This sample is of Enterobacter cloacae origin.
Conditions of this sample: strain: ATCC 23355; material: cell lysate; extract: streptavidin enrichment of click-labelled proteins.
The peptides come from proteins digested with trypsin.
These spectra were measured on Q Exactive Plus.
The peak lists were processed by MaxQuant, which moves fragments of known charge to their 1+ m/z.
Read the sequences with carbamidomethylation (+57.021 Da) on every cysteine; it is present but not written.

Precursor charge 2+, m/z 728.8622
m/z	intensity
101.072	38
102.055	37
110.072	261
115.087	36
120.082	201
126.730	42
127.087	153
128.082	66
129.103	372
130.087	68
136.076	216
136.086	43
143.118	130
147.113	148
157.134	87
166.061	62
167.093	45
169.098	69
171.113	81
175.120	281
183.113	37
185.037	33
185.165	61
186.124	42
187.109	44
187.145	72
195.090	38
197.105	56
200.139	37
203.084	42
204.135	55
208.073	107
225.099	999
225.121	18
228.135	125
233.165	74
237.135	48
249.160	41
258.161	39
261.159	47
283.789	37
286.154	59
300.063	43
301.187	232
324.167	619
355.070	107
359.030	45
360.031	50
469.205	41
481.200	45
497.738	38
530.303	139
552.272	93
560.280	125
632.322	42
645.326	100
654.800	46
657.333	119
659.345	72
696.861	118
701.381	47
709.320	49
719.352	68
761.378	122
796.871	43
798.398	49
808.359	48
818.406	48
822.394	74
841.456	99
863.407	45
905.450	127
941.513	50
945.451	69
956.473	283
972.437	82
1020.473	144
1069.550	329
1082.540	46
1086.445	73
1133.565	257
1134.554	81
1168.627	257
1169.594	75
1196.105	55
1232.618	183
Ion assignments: Imm-H = 110.072, y1 = 175.120, a2 = 197.105, b2 = 225.099, b3 = 324.167, y5 = 530.303, b5 = 552.272, y6 = 645.326, precursor-CH4SO++ = 696.861, y8-CH4SO = 841.456, y8 = 905.450, y9-CH4SO = 956.473, y9 = 1020.473, y10 = 1133.565, y11-CH4SO = 1168.627, y11 = 1232.618
Matches:
* SHVIDM[Oxidation]LDGNALR [secure, 99%]
Modifications: oxidation on M6; Molecular formula: C60H101N19O21S; Precursor mass error: -2.9 ppm; Share of listed intensity explained: 43%; From protein: Formate-dependent phosphoribosylglycinamide formyltransferase (purT, A0A7H8UFW8); Neutral mass: 1455.710 Da